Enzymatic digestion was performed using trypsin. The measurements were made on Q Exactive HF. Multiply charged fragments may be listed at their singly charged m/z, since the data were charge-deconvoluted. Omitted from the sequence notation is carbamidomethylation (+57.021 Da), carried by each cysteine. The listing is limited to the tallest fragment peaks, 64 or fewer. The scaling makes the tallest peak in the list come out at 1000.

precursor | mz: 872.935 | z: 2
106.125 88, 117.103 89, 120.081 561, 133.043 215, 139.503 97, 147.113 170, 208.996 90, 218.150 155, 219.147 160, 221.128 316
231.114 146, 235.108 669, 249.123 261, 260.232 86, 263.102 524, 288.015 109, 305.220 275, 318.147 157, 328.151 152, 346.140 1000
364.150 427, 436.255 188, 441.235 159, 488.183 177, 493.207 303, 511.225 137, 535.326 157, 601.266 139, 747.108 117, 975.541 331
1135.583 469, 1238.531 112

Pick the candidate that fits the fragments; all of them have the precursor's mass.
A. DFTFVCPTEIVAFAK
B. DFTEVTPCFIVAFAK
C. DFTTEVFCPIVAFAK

DFTFVCPTEIVAFAK, listed as A.

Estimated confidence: 0.99
Fragment ions:
- 147.113: y1
- 218.150: y2
- 436.255: y4
- 535.326: y5
- 975.541: y9
- 1135.583: y10
- 263.102: b2
- 364.150: b3
- 346.140: b3-H2O
- 493.207: b4-H2O
- 235.108: a2
- 221.128: int(FT-CO)
- 231.114: int(FT-H2O)
- 249.123: int(FT)
- 328.151: int(PTE)
- 441.235: int(PTEI)
- 488.183: int(CPTE)
- 120.081: Imm-F
- 133.043: Imm-C(cam)